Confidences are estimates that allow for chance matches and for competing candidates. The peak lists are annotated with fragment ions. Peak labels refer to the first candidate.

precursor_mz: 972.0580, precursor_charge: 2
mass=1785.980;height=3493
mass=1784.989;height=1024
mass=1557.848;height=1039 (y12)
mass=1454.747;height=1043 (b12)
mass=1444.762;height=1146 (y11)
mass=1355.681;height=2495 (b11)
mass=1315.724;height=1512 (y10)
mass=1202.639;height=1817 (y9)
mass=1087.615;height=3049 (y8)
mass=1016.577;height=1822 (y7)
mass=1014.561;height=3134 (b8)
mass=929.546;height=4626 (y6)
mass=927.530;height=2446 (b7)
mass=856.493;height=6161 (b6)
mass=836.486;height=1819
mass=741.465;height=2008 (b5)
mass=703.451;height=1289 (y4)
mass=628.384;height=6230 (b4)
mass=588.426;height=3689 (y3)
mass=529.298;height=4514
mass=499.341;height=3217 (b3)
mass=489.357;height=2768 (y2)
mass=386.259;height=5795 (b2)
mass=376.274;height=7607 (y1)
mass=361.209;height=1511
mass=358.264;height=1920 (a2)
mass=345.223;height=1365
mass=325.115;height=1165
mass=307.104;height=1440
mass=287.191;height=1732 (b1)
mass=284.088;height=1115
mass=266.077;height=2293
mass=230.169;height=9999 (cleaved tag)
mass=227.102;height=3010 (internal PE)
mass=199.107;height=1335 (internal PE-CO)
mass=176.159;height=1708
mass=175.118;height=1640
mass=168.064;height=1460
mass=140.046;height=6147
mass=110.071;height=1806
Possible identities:
1) [TMT6plex]-GVIEIDASPEDVLK[TMT6plex] - very high
Mods: a TMT 6/10/11-plex tag on the N-terminus and a TMT 6/10/11-plex tag on K14
Theoretical neutral mass: 1942.1029 Da
Matched intensity: 71%
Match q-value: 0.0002
From protein: Uncharacterized protein (NEMVEDRAFT_v1g79649, A7RFT9)
Precursor neutral mass: 1942.101 Da

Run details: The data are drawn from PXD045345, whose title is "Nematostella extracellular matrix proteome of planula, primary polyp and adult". Source organism: Nematostella vectensis. Cleaved with trypsin. Instrument: Q Exactive.